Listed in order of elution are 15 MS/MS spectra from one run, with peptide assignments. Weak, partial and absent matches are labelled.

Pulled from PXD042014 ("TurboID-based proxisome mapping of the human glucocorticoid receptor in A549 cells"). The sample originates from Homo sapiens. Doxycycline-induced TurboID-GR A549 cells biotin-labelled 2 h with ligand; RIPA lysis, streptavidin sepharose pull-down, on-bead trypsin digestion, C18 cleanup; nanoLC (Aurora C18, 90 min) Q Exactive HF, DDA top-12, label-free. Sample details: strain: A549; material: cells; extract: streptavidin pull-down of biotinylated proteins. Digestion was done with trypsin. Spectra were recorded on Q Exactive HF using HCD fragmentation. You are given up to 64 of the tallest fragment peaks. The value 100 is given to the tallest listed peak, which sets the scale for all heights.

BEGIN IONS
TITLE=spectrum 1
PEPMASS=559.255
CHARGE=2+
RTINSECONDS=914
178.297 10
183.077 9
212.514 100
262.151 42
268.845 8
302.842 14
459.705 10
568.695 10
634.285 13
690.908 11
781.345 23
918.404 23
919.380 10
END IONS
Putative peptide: AQHFQEN(+0.98)SR
Estimated confidence: 0.98
Close rivals: none
Modified residues: deamidation on N7; Matched intensity: 43%; Bonds covered: 4 of 8; From protein: Propionyl-CoA carboxylase alpha chain, mitochondrial (PCCA, P05165); Position in protein: 540-548
Ions assigned:
262.15,y2
634.29,y5
781.35,y6
918.40,y7
459.71,y7^2
183.08,b2-NH3

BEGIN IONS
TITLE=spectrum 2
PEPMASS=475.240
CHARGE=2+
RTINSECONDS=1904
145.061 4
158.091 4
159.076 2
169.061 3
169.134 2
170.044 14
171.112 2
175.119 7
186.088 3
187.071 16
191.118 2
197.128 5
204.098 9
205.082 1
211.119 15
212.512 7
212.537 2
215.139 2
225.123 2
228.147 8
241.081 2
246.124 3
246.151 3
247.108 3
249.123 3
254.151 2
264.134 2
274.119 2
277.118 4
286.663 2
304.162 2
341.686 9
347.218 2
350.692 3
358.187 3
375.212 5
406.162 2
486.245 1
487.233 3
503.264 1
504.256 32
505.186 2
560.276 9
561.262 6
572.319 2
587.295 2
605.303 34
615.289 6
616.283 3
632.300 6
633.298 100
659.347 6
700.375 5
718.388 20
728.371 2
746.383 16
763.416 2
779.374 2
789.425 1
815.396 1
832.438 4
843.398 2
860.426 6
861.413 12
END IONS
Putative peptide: ARFEELNA
Estimated confidence: 0.99
Close rivals: none
Modified residues: none; Matched intensity: 68%; Bonds covered: 6 of 7
Ions assigned:
204.10,y2
228.15,b2
375.21,b3
504.26,b4
633.30,b5
746.38,b6
860.43,b7
186.09,y2-H2O
187.07,y2-NH3
861.41,y7-NH3
211.12,b2-NH3
358.19,b3-NH3
486.25,b4-H2O
487.23,b4-NH3
615.29,b5-H2O
728.37,b6-H2O
843.40,b7-NH3
347.22,a3
605.30,a5
718.39,a6
249.12,int(FE-CO)
277.12,int(FE)
406.16,int(FEE)

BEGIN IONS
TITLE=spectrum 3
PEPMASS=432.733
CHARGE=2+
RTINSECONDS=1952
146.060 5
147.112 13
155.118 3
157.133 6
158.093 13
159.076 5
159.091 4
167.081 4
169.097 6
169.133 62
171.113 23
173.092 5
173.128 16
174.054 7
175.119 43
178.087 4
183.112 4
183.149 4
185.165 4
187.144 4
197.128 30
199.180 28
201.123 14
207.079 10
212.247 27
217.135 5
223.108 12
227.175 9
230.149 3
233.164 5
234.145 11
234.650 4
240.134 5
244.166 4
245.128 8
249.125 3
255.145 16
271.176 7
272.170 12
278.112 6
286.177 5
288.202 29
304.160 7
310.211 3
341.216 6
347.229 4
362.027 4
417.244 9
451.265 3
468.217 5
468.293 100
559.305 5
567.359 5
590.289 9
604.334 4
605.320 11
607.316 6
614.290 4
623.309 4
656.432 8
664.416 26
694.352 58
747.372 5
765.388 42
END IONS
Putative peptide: VASW(+3.99)ELR
Estimated confidence: 0.90
Close rivals: none
Modified residues: oxidation to kynurenine on W4; Matched intensity: 32%; Bonds covered: 6 of 6
Ions assigned:
175.12,y1
288.20,y2
417.24,y3
607.32,y4
304.16,y4^2
694.35,y5
765.39,y6
171.11,b2
158.09,y1-NH3
271.18,y2-NH3
590.29,y4-NH3
747.37,y6-H2O
240.13,b3-H2O
230.15,a3
159.09,Imm-W

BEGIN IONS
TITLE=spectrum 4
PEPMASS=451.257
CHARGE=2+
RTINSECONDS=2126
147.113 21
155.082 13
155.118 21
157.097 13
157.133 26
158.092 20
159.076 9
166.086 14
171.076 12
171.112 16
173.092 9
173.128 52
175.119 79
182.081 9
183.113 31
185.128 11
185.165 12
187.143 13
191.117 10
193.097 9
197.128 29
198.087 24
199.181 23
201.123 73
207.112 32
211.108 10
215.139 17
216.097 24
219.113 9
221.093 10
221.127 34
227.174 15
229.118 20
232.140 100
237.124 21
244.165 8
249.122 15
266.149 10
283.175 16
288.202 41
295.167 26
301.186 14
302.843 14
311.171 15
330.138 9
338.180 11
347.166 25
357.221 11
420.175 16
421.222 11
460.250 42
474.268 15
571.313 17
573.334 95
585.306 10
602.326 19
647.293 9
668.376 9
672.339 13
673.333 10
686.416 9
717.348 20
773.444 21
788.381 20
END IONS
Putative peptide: GASILLDGR
Estimated confidence: 0.99
Close rivals: none
Modified residues: none; Matched intensity: 33%; Bonds covered: 7 of 8; From protein: Methylmalonate-semialdehyde/malonate-semialdehyde dehydrogenase [acylating], mitochondrial (ALDH6A1, Q02252); Position in protein: 378-386
Ions assigned:
175.12,y1
232.14,y2
347.17,y3
460.25,y4
573.33,y5
686.42,y6
773.44,y7
216.10,b3
158.09,y1-NH3
330.14,y3-NH3
198.09,b3-H2O
311.17,b4-H2O

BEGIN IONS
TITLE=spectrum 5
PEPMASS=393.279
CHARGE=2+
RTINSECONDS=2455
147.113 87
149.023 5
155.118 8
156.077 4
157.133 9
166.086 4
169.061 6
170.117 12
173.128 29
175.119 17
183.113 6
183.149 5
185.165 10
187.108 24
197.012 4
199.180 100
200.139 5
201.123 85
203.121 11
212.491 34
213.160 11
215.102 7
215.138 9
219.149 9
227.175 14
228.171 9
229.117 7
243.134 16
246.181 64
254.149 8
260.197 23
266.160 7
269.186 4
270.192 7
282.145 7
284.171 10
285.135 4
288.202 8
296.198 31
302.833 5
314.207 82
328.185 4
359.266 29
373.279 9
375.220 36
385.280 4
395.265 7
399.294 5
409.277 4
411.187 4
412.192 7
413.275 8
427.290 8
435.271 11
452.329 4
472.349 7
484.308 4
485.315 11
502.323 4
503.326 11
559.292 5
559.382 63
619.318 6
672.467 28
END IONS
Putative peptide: IISIIVK
Estimated confidence: 0.95
Close rivals: none
Modified residues: none; Matched intensity: 63%; Bonds covered: 6 of 6
Ions assigned:
147.11,y1
246.18,y2
359.27,y3
472.35,y4
559.38,y5
672.47,y6
227.18,b2
314.21,b3
427.29,b4
228.17,y2-H2O
296.20,b3-H2O
409.28,b4-H2O
199.18,a2
399.29,a4
173.13,int(IS-CO)
183.11,int(IS-H2O)
185.17,int(IV-CO)
201.12,int(IS)
213.16,int(IV)
413.28,int(SIIV)

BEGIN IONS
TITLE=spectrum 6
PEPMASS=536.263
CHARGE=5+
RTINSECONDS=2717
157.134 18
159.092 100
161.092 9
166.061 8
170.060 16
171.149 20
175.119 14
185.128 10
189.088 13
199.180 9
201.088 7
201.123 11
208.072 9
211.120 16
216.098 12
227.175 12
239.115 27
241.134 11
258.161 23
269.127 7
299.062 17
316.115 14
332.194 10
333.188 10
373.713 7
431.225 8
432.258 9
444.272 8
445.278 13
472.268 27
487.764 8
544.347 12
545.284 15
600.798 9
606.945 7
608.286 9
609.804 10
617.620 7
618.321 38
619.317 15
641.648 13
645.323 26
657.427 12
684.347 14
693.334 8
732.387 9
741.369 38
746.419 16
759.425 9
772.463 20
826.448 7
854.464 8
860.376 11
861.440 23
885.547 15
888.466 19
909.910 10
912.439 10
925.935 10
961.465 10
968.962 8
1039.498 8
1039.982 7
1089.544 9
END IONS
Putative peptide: no peptide assigned

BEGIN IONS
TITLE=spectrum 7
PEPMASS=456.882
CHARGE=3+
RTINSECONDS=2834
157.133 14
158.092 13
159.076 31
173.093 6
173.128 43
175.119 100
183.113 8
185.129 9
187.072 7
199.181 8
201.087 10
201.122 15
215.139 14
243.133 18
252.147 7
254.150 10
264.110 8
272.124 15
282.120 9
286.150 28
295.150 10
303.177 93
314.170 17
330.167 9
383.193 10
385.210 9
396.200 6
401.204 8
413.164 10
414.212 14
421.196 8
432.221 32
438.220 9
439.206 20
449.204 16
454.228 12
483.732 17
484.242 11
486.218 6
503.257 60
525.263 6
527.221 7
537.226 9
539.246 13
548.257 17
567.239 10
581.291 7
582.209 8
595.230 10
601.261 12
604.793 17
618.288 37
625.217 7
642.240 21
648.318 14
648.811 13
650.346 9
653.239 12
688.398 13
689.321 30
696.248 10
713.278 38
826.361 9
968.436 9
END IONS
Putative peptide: ASLEAAIADAEQR with an aluminium ion in place of three protons (+23.958 Da) (unlocalised)
Estimated confidence: 0.90
Close rivals: none
From protein: Keratin, type II cytoskeletal 8 (KRT8, P05787); Position in protein: 329-341
Ions assigned:
175.12,y1
303.18,y2
432.22,y3
503.26,y4
642.24,y5
713.28,y6
826.36,y7
449.20,y8^2
968.44,y9
159.08,b2
401.20,b4
158.09,y1-NH3
286.15,y2-NH3
414.21,y3-H2O
625.22,y5-NH3
696.25,y6-NH3
254.15,b3-H2O
383.19,b4-H2O
454.23,b5-H2O
525.26,b6-H2O
157.13,int(AI-CO)
173.09,int(EA-CO)
173.13,int(SL-CO)
183.11,int(SL-H2O)
185.13,int(AI)
201.09,int(EA)
201.12,int(SL)
215.14,int(LE-CO)
243.13,int(LE)
272.12,int(EAA)
314.17,int(LEA)
330.17,int(SLE)
385.21,int(LEAA)

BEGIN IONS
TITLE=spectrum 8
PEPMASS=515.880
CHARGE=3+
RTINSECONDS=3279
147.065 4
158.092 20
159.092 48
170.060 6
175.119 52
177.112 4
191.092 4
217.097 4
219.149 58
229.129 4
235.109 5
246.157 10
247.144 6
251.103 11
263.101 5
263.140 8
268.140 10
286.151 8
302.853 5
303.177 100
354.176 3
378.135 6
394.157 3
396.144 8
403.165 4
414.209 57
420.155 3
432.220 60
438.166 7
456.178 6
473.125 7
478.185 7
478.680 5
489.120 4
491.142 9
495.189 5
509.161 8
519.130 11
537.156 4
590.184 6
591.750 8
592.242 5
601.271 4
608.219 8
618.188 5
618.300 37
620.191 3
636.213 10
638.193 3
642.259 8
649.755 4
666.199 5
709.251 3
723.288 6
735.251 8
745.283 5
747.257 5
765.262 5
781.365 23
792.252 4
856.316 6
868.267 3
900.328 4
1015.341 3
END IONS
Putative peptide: not identified

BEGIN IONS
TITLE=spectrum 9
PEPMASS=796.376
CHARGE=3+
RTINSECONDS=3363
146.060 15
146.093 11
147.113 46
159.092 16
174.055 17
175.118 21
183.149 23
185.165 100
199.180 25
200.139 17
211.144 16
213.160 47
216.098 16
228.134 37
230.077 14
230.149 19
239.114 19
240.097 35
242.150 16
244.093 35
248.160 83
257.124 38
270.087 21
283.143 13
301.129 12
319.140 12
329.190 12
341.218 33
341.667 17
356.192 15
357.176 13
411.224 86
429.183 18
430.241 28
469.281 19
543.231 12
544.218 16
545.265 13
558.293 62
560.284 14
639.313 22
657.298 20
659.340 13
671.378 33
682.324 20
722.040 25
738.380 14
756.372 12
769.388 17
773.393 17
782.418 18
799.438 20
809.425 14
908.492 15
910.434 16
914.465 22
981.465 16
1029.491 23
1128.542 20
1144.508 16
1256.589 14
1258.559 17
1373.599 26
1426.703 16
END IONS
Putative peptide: IVQQW(+3.99)NLQDNDDDQLFYTK
Estimated confidence: 0.90
Close rivals: none
Modified residues: oxidation to kynurenine on W5; Matched intensity: 59%; Bonds covered: 15 of 18; From protein: Procollagen-lysine,2-oxoglutarate 5-dioxygenase 2 (PLOD2, O00469); Position in protein: 179-197
Ions assigned:
147.11,y1
248.16,y2
411.22,y3
558.29,y4
671.38,y5
799.44,y6
914.47,y7
1029.49,y8
1144.51,y9
1258.56,y10
1373.60,y11
213.16,b2
341.22,b3
469.28,b4
773.39,b6
230.15,y2-H2O
756.37,b6-NH3
185.17,a2
200.14,int(VQ-CO)
216.10,int(QD-CO)
228.13,int(VQ)
230.08,int(DN)
242.15,int(LQ)
244.09,int(QD)
257.12,int(QQ)
319.14,int(QW(+3.99))
356.19,int(VQQ)
357.18,int(LQD)
159.09,Imm-W

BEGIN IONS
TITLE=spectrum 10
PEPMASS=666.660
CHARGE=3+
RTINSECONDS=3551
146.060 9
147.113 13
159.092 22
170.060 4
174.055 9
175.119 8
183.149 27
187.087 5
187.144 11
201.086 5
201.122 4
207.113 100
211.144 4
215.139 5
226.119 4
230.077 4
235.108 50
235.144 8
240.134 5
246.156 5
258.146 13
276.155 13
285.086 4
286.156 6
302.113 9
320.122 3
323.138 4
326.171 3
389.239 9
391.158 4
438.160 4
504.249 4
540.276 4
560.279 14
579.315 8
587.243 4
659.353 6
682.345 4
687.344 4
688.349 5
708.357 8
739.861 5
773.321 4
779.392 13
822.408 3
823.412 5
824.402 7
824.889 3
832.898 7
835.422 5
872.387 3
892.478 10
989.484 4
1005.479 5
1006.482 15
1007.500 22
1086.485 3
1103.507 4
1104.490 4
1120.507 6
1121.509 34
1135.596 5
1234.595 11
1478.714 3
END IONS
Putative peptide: AYVWDNNKDLAEW(+3.99)LEK
Estimated confidence: 0.90
Close rivals: none
Modified residues: oxidation to kynurenine on W13; Matched intensity: 56%; Bonds covered: 13 of 15; From protein: Acetyl-CoA carboxylase 1 (ACACA, Q13085); Position in protein: 2261-2276
Ions assigned:
147.11,y1
276.16,y2
389.24,y3
579.32,y4
708.36,y5
779.39,y6
892.48,y7
1007.50,y8
1135.60,y9
682.35,y11^2
1478.71,y12
739.86,y12^2
832.90,y13^2
235.11,b2
258.15,y2-H2O
989.48,y8-H2O
207.11,a2
201.09,int(AE)
230.08,int(DN)
286.16,int(VW)
302.11,int(WD)
320.12,int(EW(+3.99))
391.16,int(AEW(+3.99))
504.25,int(LAEW(+3.99))
159.09,Imm-W

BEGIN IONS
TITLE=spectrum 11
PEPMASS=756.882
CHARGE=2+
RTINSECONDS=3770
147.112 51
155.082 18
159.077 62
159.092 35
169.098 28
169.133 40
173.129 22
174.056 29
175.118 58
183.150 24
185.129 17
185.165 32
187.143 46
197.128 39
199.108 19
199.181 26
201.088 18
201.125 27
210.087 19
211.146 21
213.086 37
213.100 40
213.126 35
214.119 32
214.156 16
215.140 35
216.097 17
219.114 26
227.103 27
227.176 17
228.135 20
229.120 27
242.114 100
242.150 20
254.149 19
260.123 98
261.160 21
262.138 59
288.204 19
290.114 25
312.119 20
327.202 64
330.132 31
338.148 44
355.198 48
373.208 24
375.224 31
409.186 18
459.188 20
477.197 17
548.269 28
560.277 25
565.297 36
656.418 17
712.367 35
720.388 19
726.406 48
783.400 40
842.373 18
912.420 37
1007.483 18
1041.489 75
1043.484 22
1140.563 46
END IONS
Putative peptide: TGTLVEEAFW(+3.99)IDK
Estimated confidence: 0.90
Close rivals: none
Modified residues: oxidation to kynurenine on W10; Matched intensity: 41%; Bonds covered: 10 of 12; From protein: Apoptotic chromatin condensation inducer in the nucleus (ACIN1, Q9UKV3); Position in protein: 1035-1047
Ions assigned:
147.11,y1
262.14,y2
375.22,y3
565.30,y4
712.37,y5
783.40,y6
1041.49,y8
1140.56,y9
159.08,b2
260.12,b3
373.21,b4
548.27,y4-NH3
242.11,b3-H2O
355.20,b4-H2O
312.12,int(EEA-H2O)
330.13,int(EEA)
409.19,int(AFW(+3.99))
477.20,int(EEAF)
159.09,Imm-W

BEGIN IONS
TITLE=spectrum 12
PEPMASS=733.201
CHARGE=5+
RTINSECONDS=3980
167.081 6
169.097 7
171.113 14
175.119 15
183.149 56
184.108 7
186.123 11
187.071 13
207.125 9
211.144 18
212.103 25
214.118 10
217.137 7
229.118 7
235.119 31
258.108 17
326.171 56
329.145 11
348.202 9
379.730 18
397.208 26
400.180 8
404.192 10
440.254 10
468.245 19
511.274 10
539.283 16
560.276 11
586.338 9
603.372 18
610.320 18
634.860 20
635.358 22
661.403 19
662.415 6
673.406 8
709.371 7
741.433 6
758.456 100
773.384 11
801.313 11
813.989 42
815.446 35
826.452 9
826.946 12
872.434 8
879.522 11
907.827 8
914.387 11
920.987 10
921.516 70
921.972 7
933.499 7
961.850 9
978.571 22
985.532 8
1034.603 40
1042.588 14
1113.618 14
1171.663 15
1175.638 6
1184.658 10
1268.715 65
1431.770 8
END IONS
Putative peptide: GIPLDAAAAYYLPR(+28.03)HLAPNPTYPHLYPPYLIR
Estimated confidence: 0.30
Close rivals: none
Ions assigned:
175.12,y1
661.40,y5
758.46,y6
379.73,y6^2
921.52,y7
1034.60,y8
1171.66,y9
586.34,y9^2
1268.72,y10
634.86,y10^2
1431.77,y11
815.45,y13^2
920.99,y15^2
171.11,b2
741.43,y6-NH3
214.12,int(AAA)
258.11,int(DAA)
326.17,int(PLD)
329.15,int(DAAA)
348.20,int(PHL)
397.21,int(PLDA)
468.25,int(PLDAA)
539.28,int(PLDAAA)
603.37,int(PR(+28.03)HLA)
709.37,int(PTYPHL)
635.36,y10^2 isotope

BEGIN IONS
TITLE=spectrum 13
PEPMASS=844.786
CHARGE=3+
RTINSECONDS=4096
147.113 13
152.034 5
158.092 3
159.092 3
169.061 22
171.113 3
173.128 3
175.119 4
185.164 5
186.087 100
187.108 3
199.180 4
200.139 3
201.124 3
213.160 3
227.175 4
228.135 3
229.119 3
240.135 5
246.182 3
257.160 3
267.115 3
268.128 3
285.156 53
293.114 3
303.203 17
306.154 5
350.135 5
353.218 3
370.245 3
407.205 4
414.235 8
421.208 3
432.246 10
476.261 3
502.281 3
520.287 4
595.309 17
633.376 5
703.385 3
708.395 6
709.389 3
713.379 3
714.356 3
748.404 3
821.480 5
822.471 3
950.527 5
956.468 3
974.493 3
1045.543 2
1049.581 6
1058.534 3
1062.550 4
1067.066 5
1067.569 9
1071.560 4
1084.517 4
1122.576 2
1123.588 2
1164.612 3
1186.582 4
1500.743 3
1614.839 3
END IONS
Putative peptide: GQVLPAHTLLNTVDVELIYEGVK + an aluminium ion in place of three protons (+23.958 Da) (site open)
Estimated confidence: 0.90
Close rivals: none
From protein: Acetyl-CoA carboxylase 1 (ACACA, Q13085); Position in protein: 658-680
Ions assigned:
147.11,y1
246.18,y2
303.20,y3
432.25,y4
595.31,y5
708.40,y6
821.48,y7
950.53,y8
1049.58,y9
186.09,b2
285.16,b3
703.39,b7
414.24,y4-H2O
169.06,b2-NH3
268.13,b3-NH3
158.09,a2
257.16,a3
173.13,int(TV-CO)
185.16,int(VL-CO)
199.18,int(LL-CO)
200.14,int(QV-CO)
201.12,int(TV)
213.16,int(VL)
227.18,int(LL)
228.14,int(QV)
229.12,int(VE)
293.11,int(YE)
306.15,int(PAH)
350.14,int(YEG)
407.21,int(PAHT)
520.29,int(PAHTL)
633.38,int(PAHTLL)

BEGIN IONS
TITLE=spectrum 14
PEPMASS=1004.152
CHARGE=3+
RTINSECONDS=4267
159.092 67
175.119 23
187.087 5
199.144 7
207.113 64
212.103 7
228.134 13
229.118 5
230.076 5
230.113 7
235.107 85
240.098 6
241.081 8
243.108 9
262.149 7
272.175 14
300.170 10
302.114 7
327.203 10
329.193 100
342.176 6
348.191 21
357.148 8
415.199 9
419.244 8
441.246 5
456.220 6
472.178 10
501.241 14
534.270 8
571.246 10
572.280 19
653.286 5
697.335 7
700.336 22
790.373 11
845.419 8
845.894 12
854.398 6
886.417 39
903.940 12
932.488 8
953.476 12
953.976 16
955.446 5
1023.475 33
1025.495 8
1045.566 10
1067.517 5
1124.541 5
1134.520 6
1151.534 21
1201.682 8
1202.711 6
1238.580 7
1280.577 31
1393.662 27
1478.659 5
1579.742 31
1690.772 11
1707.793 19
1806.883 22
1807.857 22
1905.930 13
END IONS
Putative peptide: AYLWDNNQVVVQWLEQHWQAGDGPR isolated at M+1
Estimated confidence: 0.80
Close rivals: none
Ions assigned:
175.12,y1
272.18,y2
329.19,y3
501.24,y5
572.28,y6
700.34,y7
886.42,y8
1023.48,y9
1151.53,y10
1280.58,y11
1393.66,y12
697.34,y12^2
1579.74,y13
790.37,y13^2
1707.79,y14
854.40,y14^2
1806.88,y15
903.94,y15^2
1905.93,y16
953.48,y16^2
1238.58,y21^2
235.11,b2
348.19,b3
534.27,b4
1690.77,y14-NH3
845.89,y14-NH3^2
207.11,a2
199.14,int(VV)
228.13,int(QV)
230.08,int(DN)
243.11,int(NQ)
300.17,int(LW)
302.11,int(WD)
327.20,int(QVV)
342.18,int(NQV)
415.20,int(LWD)
441.25,int(NQVV)
456.22,int(NNQV)
472.18,int(DNNQ)
159.09,Imm-W
953.98,y16^2 isotope

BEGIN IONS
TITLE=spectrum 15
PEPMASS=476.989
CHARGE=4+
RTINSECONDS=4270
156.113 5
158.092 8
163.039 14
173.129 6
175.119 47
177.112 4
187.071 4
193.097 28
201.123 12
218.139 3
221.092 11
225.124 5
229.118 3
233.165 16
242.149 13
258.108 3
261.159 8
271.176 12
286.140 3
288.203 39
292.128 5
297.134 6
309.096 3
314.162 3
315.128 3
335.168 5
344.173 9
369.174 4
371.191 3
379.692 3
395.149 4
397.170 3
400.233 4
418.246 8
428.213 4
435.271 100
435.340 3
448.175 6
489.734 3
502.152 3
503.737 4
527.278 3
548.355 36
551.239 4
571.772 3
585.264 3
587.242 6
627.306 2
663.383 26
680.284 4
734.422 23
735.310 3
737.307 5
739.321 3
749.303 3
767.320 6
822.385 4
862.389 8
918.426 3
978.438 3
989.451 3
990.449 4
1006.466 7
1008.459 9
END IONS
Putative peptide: IQEGVESLAGYADIFLR with an aluminium ion in place of three protons (+23.958 Da) (unlocalised)
Estimated confidence: 0.90
Close rivals: none
From protein: Propionyl-CoA carboxylase beta chain, mitochondrial (PCCB, P05166); Position in protein: 166-182
Ions assigned:
175.12,y1
288.20,y2
435.27,y3
218.14,y3^2
548.36,y4
663.38,y5
734.42,y6
242.15,b2
371.19,b3
428.21,b4
527.28,b5
680.28,b6
767.32,b7
1008.46,b10
158.09,y1-NH3
271.18,y2-NH3
418.25,y3-NH3
225.12,b2-NH3
749.30,b7-H2O
862.39,b8-H2O
990.45,b10-H2O
739.32,a7
173.13,int(SL-CO)
187.07,int(EG)
193.10,int(GY-CO)
201.12,int(SL)
221.09,int(GY)
229.12,int(DI)
233.17,int(IF-CO)
258.11,int(QE)
261.16,int(IF)
286.14,int(EGV)
292.13,int(AGY)
315.13,int(QEG)